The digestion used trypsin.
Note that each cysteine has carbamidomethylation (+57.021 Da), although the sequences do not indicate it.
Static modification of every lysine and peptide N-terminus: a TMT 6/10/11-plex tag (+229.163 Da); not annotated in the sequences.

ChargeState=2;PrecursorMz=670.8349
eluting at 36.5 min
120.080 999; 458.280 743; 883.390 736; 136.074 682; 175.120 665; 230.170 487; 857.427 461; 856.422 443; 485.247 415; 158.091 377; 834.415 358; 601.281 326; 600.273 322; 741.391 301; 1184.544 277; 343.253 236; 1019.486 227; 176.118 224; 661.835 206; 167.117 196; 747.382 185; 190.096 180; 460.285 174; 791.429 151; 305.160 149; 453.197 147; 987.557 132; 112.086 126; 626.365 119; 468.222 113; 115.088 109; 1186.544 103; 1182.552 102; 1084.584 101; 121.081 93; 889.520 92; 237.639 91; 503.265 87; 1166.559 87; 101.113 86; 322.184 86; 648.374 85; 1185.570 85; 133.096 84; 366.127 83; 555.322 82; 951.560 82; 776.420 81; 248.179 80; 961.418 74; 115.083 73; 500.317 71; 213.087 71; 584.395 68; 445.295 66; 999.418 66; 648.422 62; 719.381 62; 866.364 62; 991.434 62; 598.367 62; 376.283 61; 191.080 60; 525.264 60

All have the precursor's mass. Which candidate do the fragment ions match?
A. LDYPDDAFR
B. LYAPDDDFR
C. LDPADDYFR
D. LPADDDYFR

C - LDPADDYFR.

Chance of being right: 0.99
Assignments: 112.09 (imm R-NH3) | 120.08 (imm F) | 136.07 (imm Y) | 158.09 (y1-NH3) | 175.12 (y1) | 213.09 (DP internal) | 230.17 (whole tag) | 305.16 (y2-NH3) | 322.18 (y2) | 343.25 (b1) | 458.28 (b2) | 468.22 (y3-NH3) | 485.25 (y3) | 600.27 (y4) | 626.37 (b4) | 661.84 (parent-H2O++) | 741.39 (b5) | 856.42 (b6) | 857.43 (b6 iso1) | 866.36 (y7-NH3) | 883.39 (y7) | 1019.49 (b7) | 1166.56 (b8)